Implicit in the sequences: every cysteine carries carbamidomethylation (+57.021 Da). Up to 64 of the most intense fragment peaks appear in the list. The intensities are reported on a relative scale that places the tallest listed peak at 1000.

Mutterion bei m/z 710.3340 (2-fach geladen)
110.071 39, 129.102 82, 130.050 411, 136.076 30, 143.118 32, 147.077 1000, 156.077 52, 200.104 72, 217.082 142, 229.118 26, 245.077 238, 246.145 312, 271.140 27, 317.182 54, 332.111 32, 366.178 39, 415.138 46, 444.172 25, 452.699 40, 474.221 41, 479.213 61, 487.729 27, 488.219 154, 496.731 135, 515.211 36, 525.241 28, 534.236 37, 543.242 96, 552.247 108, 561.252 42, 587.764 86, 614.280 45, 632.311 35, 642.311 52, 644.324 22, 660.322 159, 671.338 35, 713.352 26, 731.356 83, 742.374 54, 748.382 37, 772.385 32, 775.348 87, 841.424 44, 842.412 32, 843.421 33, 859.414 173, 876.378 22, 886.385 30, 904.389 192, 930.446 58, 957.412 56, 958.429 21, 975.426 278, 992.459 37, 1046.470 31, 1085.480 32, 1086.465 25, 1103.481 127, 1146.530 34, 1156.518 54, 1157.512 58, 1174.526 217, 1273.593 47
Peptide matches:
1) DESTKVDEAQAVQ: 0.99
Error: +0.7 ppm | Matched intensity: 78% | Bond coverage: 10 of 12 | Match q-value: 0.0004 | Source protein: Annexin A4 isoform X1 (anxa4, A0AC58GJ28) | Protein positions: 163-175 | Protein's organism: Danio rerio | Observed mass: 1418.653 Da | Order not shown by the fragments: D1-E2, T4-K5
Fragment annotation:
130.05: y1-NH3
147.08: y1
200.10: internal AQ
217.08: a2
229.12: y2-NH3
245.08: b2
246.15: y2
271.14: internal AQA
317.18: y3
332.11: b3
444.17: internal DEAQ
452.70: b8^2
479.21: b9-H2O^2
488.22: b9^2
543.24: b5-H2O
552.25: b10^2
561.25: b5
587.76: b11^2
642.31: b6-H2O
660.32: b6
775.35: b7
859.41: y8
886.39: b8-H2O
904.39: b8
957.41: b9-H2O
975.43: b9
1085.48: b10-H2O
1086.47: b10-NH3
1103.48: b10
1146.53: a11
1156.52: b11-H2O
1157.51: b11-H2O+i
1174.53: b11
1273.59: b12

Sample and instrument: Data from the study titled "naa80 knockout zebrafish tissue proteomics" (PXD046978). The analysed material came from Danio rerio. The sample: material: gut; genotype: wild type. Digestion: trypsin. MS/MS on Orbitrap Exploris 480, fragmentation by HCD.